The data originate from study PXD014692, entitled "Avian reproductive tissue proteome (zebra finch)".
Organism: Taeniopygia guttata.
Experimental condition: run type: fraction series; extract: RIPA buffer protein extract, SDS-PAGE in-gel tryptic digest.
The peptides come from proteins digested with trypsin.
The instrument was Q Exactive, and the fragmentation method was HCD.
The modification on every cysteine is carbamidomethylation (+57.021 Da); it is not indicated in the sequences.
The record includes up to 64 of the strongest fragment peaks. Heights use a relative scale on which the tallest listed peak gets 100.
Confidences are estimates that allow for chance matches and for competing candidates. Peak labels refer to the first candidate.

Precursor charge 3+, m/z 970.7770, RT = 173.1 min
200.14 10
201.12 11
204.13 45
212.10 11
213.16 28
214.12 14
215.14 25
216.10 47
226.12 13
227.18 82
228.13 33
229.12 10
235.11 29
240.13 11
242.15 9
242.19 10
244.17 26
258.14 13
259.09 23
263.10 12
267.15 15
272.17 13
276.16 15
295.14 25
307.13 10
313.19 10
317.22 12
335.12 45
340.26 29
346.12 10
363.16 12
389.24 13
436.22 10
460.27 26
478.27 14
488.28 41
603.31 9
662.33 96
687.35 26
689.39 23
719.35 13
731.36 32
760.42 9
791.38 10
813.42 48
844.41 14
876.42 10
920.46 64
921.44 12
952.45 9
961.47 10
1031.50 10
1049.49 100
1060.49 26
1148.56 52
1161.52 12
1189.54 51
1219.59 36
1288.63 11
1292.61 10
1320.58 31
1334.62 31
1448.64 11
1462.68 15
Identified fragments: y2 +EK at 276.16; y3 +L at 389.24; y4 +A at 460.27; y6 +TQ at 689.39; y7 +A at 760.42; y8 +C at 920.46; y9 +E at 1049.49; y10 +V at 1148.56; y11 +A at 1219.59; y12 +D at 1334.62; y13 +Q at 1462.68; b8 at 844.41; b10 +SE at 1060.49; b11 +E at 1189.54; b12 +M at 1320.58; b13 +Q at 1448.64; y2-H2O at 258.14; int(QAL) at 313.19; int(SEE) at 346.12
Candidate peptides: {"AVIKN[+0.9840]ADMSEEMQQDAVECATQALEK": "85%", "another sequence or form": "15%"}
Theoretical neutral mass: 2909.3093 Da
Precursor mass error: -0.0 ppm
Explained intensity: 36%
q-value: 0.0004
Residues whose order the peaks leave open: A1-M8, S9-E10, T21-Q22, E25-K26